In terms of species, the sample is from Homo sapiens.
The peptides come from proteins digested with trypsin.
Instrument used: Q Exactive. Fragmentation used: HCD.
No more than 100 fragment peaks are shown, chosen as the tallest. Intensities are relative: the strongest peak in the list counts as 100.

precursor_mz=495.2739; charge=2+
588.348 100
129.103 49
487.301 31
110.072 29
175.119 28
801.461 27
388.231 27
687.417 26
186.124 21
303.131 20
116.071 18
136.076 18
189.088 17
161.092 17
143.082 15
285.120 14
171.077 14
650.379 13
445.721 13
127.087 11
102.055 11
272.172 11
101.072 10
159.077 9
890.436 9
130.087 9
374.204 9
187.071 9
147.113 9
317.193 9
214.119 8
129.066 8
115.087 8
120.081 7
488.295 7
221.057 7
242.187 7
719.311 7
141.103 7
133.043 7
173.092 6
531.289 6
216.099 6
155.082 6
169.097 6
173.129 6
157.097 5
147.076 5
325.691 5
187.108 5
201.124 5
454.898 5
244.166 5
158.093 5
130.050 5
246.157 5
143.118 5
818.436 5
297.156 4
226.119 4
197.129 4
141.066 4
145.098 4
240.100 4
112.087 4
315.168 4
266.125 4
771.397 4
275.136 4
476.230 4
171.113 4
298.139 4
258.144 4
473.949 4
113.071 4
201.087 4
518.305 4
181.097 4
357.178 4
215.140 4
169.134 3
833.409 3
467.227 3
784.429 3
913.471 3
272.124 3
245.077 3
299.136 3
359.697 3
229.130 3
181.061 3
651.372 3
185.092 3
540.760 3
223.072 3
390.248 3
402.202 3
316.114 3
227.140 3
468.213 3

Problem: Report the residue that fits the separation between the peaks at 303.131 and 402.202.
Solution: For a gap of 99.071, the match is valine (V), with residue mass 99.068.

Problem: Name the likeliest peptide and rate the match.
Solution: STNVTVAAAR [99%]

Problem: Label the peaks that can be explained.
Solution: imm. R-NH3 = 112.087 | y1-NH3+ = 158.093 | a2+ = 161.092 | b2-H2O+ = 171.077 | y1+ = 175.119 | b2+ = 189.088 | int AAA = 214.119 | y2-NH3+ = 229.130 | y2+ = 246.157 | a3+ = 275.136 | b3-H2O+ = 285.120 | int TNV-H2O = 297.156 | b3+ = 303.131 | int TNV = 315.168 | y3+ = 317.193 | a4+ = 374.204 | y4+ = 388.231 | b4+ = 402.202 | y5+ = 487.301 | y6+ = 588.348 | y7+ = 687.417 | y8-NH3+ = 784.429 | y8+ = 801.461